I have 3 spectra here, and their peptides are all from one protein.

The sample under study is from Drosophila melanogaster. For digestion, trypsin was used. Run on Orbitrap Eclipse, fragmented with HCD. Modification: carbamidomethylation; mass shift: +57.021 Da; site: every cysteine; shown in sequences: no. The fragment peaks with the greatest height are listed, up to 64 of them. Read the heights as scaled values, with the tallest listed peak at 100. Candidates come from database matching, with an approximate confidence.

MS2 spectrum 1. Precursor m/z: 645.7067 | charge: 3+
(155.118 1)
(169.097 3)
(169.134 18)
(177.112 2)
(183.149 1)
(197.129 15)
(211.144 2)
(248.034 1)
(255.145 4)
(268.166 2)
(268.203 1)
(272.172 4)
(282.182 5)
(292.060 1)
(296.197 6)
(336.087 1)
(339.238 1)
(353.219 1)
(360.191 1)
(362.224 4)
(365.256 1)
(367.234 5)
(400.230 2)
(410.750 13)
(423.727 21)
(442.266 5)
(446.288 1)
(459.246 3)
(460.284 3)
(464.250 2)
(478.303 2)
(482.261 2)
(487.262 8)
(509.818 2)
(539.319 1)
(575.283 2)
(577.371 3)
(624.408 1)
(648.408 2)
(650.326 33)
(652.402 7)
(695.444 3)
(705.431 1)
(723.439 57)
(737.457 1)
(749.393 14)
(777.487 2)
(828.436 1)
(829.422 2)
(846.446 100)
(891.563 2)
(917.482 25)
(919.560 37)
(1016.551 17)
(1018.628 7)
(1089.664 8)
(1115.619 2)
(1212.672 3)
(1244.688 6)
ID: KIEAPLAPVVAPVYSQPR
Posterior probability: 99%
Explained peaks: 846.446 y7 | 723.439 b7 | 919.560 b9 | 650.326 y5 | 917.482 y8 | 423.727 y7++ | 169.134 internal-PV-CO | 1016.551 y9 | 197.129 internal-PV | 749.393 y6 | 410.750 b8++ | 487.262 y4 | 1089.664 b11 | 652.402 b6 | 1018.628 b10 | 296.197 internal-PVV | 282.182 internal-APL | 442.266 b4 | 367.234 internal-APVV | 272.172 y2 | 255.145 y2-NH3 | 362.224 b7++ | 460.284 b9++ | 1212.672 y11 | 169.097 internal-AP | 577.371 internal-PLAPVV | 695.444 a7 | 459.246 y8++ | 891.563 a9 | 478.303 internal-PLAPV | 829.422 y7-NH3 | 1115.619 y10 | 575.283 internal-PVYSQ | 268.166 internal-APV | 400.230 y3 | 509.818 b10++ | 177.112 b3-H2O++ | 211.144 internal-PL | 539.319 b5 | 183.149 internal-PL-CO | 353.219 b3-H2O | 360.191 internal-PVY | 705.431 b7-H2O | 828.436 y7-H2O | 624.408 a6

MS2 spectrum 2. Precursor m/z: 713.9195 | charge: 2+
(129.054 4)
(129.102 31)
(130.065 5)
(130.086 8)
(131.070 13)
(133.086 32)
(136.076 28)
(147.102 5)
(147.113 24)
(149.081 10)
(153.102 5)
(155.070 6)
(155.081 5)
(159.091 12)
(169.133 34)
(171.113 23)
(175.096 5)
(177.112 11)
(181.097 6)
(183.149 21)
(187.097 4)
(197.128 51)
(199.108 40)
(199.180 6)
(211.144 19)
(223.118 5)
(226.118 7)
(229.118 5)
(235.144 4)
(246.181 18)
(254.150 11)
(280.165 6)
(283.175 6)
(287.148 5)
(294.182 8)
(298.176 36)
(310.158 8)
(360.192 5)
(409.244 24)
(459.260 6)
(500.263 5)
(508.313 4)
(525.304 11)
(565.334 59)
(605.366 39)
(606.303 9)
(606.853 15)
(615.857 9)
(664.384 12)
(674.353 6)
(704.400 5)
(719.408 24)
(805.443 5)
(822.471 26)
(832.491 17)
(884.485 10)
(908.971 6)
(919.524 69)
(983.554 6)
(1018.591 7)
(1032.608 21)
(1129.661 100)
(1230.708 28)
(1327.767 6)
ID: VPTPLSLNPVYVK
Posterior probability: 99%
Explained peaks: 1129.661 y10 | 919.524 b9 | 565.334 y10++ | 197.128 b2 | 199.108 internal-PT | 605.366 y5 | 298.176 b3 | 169.133 a2 | 129.102 y1-H2O | 1230.708 y11 | 136.076 imm. Y | 822.471 b8 | 409.244 y3 | 719.408 y6 | 147.113 y1 | 171.113 internal-PT-CO | 183.149 internal-PL-CO | 1032.608 y9 | 211.144 internal-PL | 246.181 y2 | 832.491 y7 | 606.853 y11-H2O++ | 664.384 y12++ | 525.304 internal-PLSLN | 615.857 y11++ | 130.086 y1-NH3 | 1018.591 b10 | 181.097 internal-PT-H2O | 459.260 internal-PVYV | 280.165 b3-H2O | 1327.767 y12 | 360.192 internal-PVY | 805.443 b8-NH3 | 508.313 b5

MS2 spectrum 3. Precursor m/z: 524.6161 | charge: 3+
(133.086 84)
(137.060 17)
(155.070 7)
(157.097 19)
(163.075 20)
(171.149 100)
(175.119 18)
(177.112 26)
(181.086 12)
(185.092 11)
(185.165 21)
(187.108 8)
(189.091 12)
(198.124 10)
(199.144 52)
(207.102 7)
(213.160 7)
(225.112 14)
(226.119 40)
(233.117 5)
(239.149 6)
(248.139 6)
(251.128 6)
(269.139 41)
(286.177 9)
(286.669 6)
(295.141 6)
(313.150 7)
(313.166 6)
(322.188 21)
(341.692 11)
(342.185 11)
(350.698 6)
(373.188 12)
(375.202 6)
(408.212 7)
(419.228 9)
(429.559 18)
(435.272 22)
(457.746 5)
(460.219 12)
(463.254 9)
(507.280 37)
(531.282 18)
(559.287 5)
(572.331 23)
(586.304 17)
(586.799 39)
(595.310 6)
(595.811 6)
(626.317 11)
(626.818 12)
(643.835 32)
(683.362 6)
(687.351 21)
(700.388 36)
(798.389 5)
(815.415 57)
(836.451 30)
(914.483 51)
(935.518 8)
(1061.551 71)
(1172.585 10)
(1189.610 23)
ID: VVSPQFVDQHLFR
Posterior probability: 99%
Explained peaks: 171.149 a2 | 1061.551 y8 | 815.415 y6 | 199.144 b2 | 914.483 y7 | 226.119 internal-PQ | 586.799 y9-NH3++ | 700.388 y5 | 643.835 y10++ | 572.331 y4 | 1189.610 y9 | 435.272 y3 | 687.351 y11++ | 322.188 y2 | 157.097 internal-SP-CO | 531.282 y8++ | 175.119 y1 | 429.559 y10+++ | 586.304 y9-H2O++ | 460.219 internal-SPQF | 373.188 internal-PQF | 185.092 internal-SP | 342.185 y5-NH3++ | 198.124 internal-PQ-CO | 1172.585 y9-NH3 | 286.177 b3 | 187.108 internal-VS | 408.212 y6++ | 313.150 internal-SPQ | 595.811 y9++ isotope | 375.202 internal-QFV | 295.141 internal-SPQ-H2O | 595.310 y9++ | 286.669 y4++ | 683.362 y5-NH3 | 350.698 y5++ | 457.746 y7++ | 798.389 y6-NH3

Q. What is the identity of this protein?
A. Chorion protein S36 (Cp36, P07182).

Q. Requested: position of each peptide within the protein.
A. VVSPQFVDQHLFR (124-136), VPTPLSLNPVYVK (201-213), KIEAPLAPVVAPVYSQPR (220-237).

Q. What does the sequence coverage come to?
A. 44 of 284 residues, which is 15%.